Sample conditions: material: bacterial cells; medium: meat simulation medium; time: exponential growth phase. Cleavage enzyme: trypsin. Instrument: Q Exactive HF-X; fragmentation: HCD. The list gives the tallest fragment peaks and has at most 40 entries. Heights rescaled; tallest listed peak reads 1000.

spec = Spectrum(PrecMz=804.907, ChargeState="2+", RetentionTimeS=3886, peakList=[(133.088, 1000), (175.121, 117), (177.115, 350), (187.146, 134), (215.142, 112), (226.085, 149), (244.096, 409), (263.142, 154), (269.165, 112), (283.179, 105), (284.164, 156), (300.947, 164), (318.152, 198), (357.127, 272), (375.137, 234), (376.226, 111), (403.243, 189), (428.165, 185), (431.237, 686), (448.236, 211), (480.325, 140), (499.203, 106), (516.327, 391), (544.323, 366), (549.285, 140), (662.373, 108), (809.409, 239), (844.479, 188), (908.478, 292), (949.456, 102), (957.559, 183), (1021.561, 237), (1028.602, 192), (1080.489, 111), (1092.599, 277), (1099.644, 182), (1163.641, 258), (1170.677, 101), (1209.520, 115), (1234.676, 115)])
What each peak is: 431.237 -> int(ALVM[+15.9949]), 244.096 -> b2+, 908.478 -> y7+, 1092.599 -> y9+, 357.127 -> b3-H2O+, 1163.641 -> y10+, 809.409 -> y6+, 1021.561 -> y8+, 375.137 -> b3+, 448.236 -> y3+, 1028.602 -> y9-CH4SO+, 844.479 -> y7-CH4SO+, 428.165 -> b4-H2O+, 957.559 -> y8-CH4SO+, 1099.644 -> y10-CH4SO+, 226.085 -> b2-H2O+, 549.285 -> y4+, 175.121 -> y1+, 1234.676 -> y11+, 662.373 -> y5+, 499.203 -> b5-H2O+, 1170.677 -> y11-CH4SO+
Top hit: ENMAAALVM[+15.9949]LTSWR 99%
PTMs: oxidation on M9
Calculated monoisotopic mass: 1607.7800 Da
Matched intensity: 55%
Cleavages seen: 11 of 13
Protein: Class I SAM-dependent RNA methyltransferase (RAK27_17705, A0AAW9JYW0)
Protein positions: 176-189
Species: Carnobacterium maltaromaticum
Precursor neutral mass: 1607.799 Da